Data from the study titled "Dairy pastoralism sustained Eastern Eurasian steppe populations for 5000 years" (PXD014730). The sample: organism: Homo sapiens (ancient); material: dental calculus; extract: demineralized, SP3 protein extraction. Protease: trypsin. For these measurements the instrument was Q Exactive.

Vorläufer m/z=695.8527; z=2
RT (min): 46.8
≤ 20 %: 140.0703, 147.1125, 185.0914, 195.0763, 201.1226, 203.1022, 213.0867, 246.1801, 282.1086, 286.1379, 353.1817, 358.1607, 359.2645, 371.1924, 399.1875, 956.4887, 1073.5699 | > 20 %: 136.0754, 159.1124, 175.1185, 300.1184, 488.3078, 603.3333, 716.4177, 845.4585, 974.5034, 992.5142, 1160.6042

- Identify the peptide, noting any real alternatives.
  ETSVEEIN[Deamidated]EIVK (confidence 0.99)

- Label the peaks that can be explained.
  147.11  y1
246.18  y2
359.26  y3
488.31  y4
603.33  y5
716.42  y6
845.46  y7
974.50  y8
1073.57  y9
1160.60  y10
956.49  y8-H2O
213.09  b2-H2O
300.12  b3-H2O
399.19  b4-H2O
203.10  a2
358.16  VEE internal

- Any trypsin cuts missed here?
  Zero missed sites.